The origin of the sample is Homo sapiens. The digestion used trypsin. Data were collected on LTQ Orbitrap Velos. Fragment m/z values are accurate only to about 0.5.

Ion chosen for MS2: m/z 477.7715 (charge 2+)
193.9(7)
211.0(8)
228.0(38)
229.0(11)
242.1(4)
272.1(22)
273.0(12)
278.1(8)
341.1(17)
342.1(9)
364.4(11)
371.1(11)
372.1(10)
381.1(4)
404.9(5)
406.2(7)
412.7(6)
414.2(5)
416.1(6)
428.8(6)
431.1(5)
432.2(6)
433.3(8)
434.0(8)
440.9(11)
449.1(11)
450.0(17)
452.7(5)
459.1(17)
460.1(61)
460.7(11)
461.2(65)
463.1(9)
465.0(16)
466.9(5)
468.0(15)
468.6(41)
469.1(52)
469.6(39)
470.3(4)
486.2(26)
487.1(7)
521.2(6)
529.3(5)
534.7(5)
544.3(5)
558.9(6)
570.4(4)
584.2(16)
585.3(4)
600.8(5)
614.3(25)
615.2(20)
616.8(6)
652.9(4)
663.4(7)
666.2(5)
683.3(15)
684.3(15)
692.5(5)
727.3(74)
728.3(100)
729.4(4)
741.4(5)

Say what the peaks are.
272.1  y(2) +PR
371.1  y(3) +V
486.2  y(4) +D
614.3  y(5) +Q
727.3  y(6) +L
364.4  y(6) 2+
228.0  b(2) +VQ
341.1  b(3) +L
584.2  b(5) +QD
683.3  b(6) +V
211.0  b(2)-NH3
666.2  b(6)-NH3
468.6  prec-H2O 2+
487.1  y(4) 13C
585.3  b(5) 13C

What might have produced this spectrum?
VQLQDVPR
Confidence in the match: firm

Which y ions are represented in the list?
y2, y3, y4, y5 and y6.

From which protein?
Complement C4-A (C4A, P0C0L4), residues 41 to 48; it is shared, with other genes numbering 1.

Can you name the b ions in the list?
b2, b3, b5 and b6.

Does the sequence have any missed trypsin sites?
There are none.